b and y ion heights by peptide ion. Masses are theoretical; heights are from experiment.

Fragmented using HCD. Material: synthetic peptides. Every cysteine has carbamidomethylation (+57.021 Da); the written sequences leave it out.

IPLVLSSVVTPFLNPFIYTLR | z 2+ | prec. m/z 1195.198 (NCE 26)
175.119	3	y1
211.144	11	b2
324.228	11	b3
423.297	41	b4
536.381	14	b5
552.314	5	y4
623.413	8	b6
710.445	3	b7
809.513	19	b8
908.582	18	b9
909.519	16	y7
1009.629	12	b10
1023.562	11	y8
1138.656	4	y20++
1380.767	100	y11
1481.815	68	y12
1580.884	62	y13
1679.952	13	y14
1766.984	16	y15
1854.016	19	y16
1967.100	11	y17

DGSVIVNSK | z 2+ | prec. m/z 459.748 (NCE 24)
147.113	1	y1
173.056	12	b2
234.145	5	y2
260.088	19	b3
280.674	2	y5++
330.208	3	y6++
348.188	16	y3
359.156	10	b4
373.724	5	y7++
402.235	1	y8++
447.256	43	y4
472.240	6	b5
560.340	100	y5
571.309	2	b6
659.409	25	y6
685.352	1	b7
746.441	14	y7
772.384	1	b8
803.462	4	y8

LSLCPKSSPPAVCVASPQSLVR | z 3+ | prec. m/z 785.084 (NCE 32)
175.119	11	y1
201.123	4	b2
274.187	4	y2
350.211	6	y6++
393.727	3	y7++
474.238	7	b4
474.303	4	y4
485.755	6	b9++
534.281	6	b10++
569.800	16	b11++
602.362	5	y5
619.334	10	b12++
699.415	59	y6
740.901	8	y14++
786.447	60	y7
857.484	100	y8
873.450	13	b8
891.980	2	y17++
940.507	5	y18++
956.552	35	y9
970.503	5	b9
1020.522	2	y19++
1116.583	33	y10
1138.593	15	b11
1215.651	5	y11
1237.661	11	b12
1286.688	3	y12
1383.741	2	y13